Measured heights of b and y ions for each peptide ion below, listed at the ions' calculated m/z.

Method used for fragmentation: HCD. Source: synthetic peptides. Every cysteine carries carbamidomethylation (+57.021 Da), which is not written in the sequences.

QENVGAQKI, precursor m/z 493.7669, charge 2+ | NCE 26
mz 516.31 intens 100 (y5);
mz 729.43 intens 33 (y7);
mz 260.20 intens 30 (y2);
mz 258.11 intens 16 (b2);
mz 615.38 intens 14 (y6);
mz 428.22 intens 13 (b8 2+);
mz 459.29 intens 10 (y4);
mz 132.10 intens 9 (y1);
mz 388.26 intens 9 (y3);
mz 372.15 intens 8 (b3);
mz 858.47 intens 8 (y8);
mz 471.22 intens 6 (b4);
mz 599.28 intens 6 (b6);
mz 727.34 intens 5 (b7);
mz 528.24 intens 2 (b5);
mz 855.43 intens 2 (b8)

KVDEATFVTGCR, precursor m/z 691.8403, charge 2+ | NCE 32
mz 1155.51 intens 100 (y10);
mz 840.40 intens 46 (y7);
mz 911.44 intens 42 (y8);
mz 1254.58 intens 40 (y11);
mz 1040.48 intens 33 (y9);
mz 739.36 intens 27 (y6);
mz 493.22 intens 21 (y4);
mz 592.29 intens 20 (y5);
mz 175.12 intens 19 (y1);
mz 343.20 intens 15 (b3);
mz 228.17 intens 12 (b2);
mz 392.17 intens 10 (y3);
mz 543.28 intens 7 (b5);
mz 644.33 intens 5 (b6);
mz 335.15 intens 4 (y2);
mz 472.24 intens 4 (b4);
mz 791.39 intens 4 (b7);
mz 890.46 intens 4 (b8)

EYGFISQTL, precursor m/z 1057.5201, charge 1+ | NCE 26
mz 497.20 intens 100 (b4);
mz 610.29 intens 72 (b5);
mz 926.43 intens 34 (b8);
mz 825.38 intens 31 (b7);
mz 350.13 intens 26 (b3);
mz 448.24 intens 26 (y4);
mz 561.32 intens 23 (y5);
mz 697.32 intens 18 (b6);
mz 361.21 intens 16 (y3);
mz 233.15 intens 11 (y2);
mz 765.41 intens 11 (y7);
mz 293.11 intens 8 (b2);
mz 708.39 intens 7 (y6);
mz 132.10 intens 4 (y1);
mz 928.48 intens 2 (y8)

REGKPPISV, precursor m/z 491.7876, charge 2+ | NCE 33
mz 389.73 intens 100 (b7 2+);
mz 333.19 intens 67 (b6 2+);
mz 284.66 intens 63 (b5 2+);
mz 471.27 intens 52 (b4);
mz 512.31 intens 30 (y5);
mz 433.25 intens 19 (b8 2+);
mz 568.32 intens 16 (b5);
mz 205.12 intens 13 (y2);
mz 415.26 intens 7 (y4);
mz 778.46 intens 7 (b7);
mz 343.17 intens 3 (b3);
mz 118.09 intens 2 (y1);
mz 286.15 intens 2 (b2);
mz 665.37 intens 2 (b6);
mz 697.42 intens 1 (y7)

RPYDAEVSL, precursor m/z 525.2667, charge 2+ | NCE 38
mz 732.33 intens 100 (b6);
mz 219.13 intens 38 (y2);
mz 132.10 intens 26 (y1);
mz 532.25 intens 25 (b4);
mz 603.29 intens 17 (b5);
mz 831.40 intens 14 (b7);
mz 918.43 intens 6 (b8);
mz 254.16 intens 2 (b2);
mz 417.22 intens 2 (b3)

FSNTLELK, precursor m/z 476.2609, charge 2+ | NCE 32
mz 804.45 intens 100 (y7);
mz 717.41 intens 68 (y6);
mz 260.20 intens 45 (y2);
mz 235.11 intens 31 (b2);
mz 147.11 intens 28 (y1);
mz 603.37 intens 26 (y5);
mz 389.24 intens 25 (y3);
mz 502.32 intens 20 (y4);
mz 349.15 intens 2 (b3);
mz 450.20 intens 2 (b4)

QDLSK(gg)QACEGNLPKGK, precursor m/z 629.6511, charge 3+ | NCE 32
mz 429.28 intens 100 (y4);
mz 713.43 intens 49 (y7);
mz 842.47 intens 37 (y8);
mz 1073.54 intens 29 (y10);
mz 1002.50 intens 27 (y9);
mz 204.13 intens 26 (y2);
mz 542.37 intens 18 (y5);
mz 765.89 intens 17 (y13 2+);
mz 244.09 intens 15 (b2);
mz 147.11 intens 14 (y1);
mz 722.37 intens 12 (y12 2+);
mz 656.41 intens 11 (y6);
mz 332.23 intens 10 (y3);
mz 822.43 intens 10 (y14 2+);
mz 537.27 intens 7 (y10 2+);
mz 686.35 intens 7 (b5);
mz 1201.60 intens 7 (y11);
mz 357.18 intens 6 (b3);
mz 443.22 intens 6 (b7 2+);
mz 501.76 intens 6 (y9 2+);
mz 601.30 intens 6 (y11 2+);
mz 444.21 intens 4 (b4)

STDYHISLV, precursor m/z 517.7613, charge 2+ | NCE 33
mz 118.09 intens 100 (y1);
mz 604.24 intens 83 (b5);
mz 804.35 intens 79 (b7);
mz 717.32 intens 63 (b6);
mz 189.09 intens 60 (b2);
mz 231.17 intens 35 (y2);
mz 846.44 intens 26 (y7);
mz 568.35 intens 14 (y5);
mz 917.44 intens 13 (b8);
mz 304.11 intens 11 (b3);
mz 359.16 intens 8 (b6 2+);
mz 731.41 intens 7 (y6);
mz 302.62 intens 3 (b5 2+);
mz 402.68 intens 3 (b7 2+);
mz 467.18 intens 3 (b4)

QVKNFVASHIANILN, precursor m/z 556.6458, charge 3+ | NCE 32
mz 133.06 intens 100 (y1);
mz 655.35 intens 80 (b12 2+);
mz 598.33 intens 25 (b11 2+);
mz 711.90 intens 25 (b13 2+);
mz 506.27 intens 19 (b9 2+);
mz 562.81 intens 14 (b10 2+);
mz 246.14 intens 11 (y2);
mz 228.13 intens 8 (b2);
mz 1195.66 intens 4 (b11);
mz 617.34 intens 3 (b5);
mz 470.27 intens 2 (b4);
mz 716.41 intens 2 (b6);
mz 874.48 intens 2 (b8);
mz 1011.54 intens 2 (b9);
mz 356.23 intens 1 (b3);
mz 768.44 intens 1 (b14 2+);
mz 787.45 intens 1 (b7);
mz 1124.62 intens 1 (b10);
mz 1309.70 intens 1 (b12)

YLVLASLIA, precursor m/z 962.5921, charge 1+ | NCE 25
mz 760.46 intens 100 (b7);
mz 647.38 intens 86 (b6);
mz 376.22 intens 68 (b3);
mz 560.34 intens 59 (b5);
mz 489.31 intens 45 (b4);
mz 277.15 intens 44 (b2);
mz 873.54 intens 35 (b8);
mz 587.38 intens 6 (y6)

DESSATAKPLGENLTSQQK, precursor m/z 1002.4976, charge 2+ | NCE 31
mz 1214.64 intens 100 (y11);
mz 1342.73 intens 15 (y12);
mz 490.26 intens 12 (y4);
mz 1004.50 intens 12 (y9);
mz 880.46 intens 10 (y17 2+);
mz 1413.77 intens 10 (y13);
mz 944.98 intens 8 (y18 2+);
mz 245.08 intens 7 (b2);
mz 591.23 intens 7 (b6);
mz 591.31 intens 7 (y5);
mz 662.26 intens 7 (b7);
mz 757.91 intens 7 (y14 2+);
mz 275.17 intens 5 (y2);
mz 332.11 intens 5 (b3);
mz 490.18 intens 5 (b5);
mz 671.87 intens 5 (y12 2+);
mz 793.43 intens 5 (y15 2+);
mz 1000.49 intens 5 (b10);
mz 403.23 intens 3 (y3);
mz 607.82 intens 3 (y11 2+);
mz 818.44 intens 3 (y7);
mz 836.95 intens 3 (y16 2+);
mz 947.48 intens 3 (y8);
mz 1117.58 intens 3 (y10);
mz 1729.82 intens 3 (b17);
mz 147.11 intens 2 (y1);
mz 704.39 intens 2 (y6);
mz 887.41 intens 2 (b9);
mz 929.44 intens 2 (b18 2+);
mz 1186.56 intens 2 (b12);
mz 1585.85 intens 2 (y15)

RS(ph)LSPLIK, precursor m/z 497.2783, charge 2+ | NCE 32
mz 147.11 intens 100 (y1);
mz 734.36 intens 98 (b6);
mz 260.20 intens 48 (y2);
mz 524.22 intens 36 (b4);
mz 847.44 intens 22 (b7);
mz 470.33 intens 13 (y4);
mz 311.14 intens 11 (b5 2+);
mz 324.11 intens 9 (b2);
mz 670.45 intens 6 (y6);
mz 373.28 intens 4 (y3);
mz 621.28 intens 4 (b5)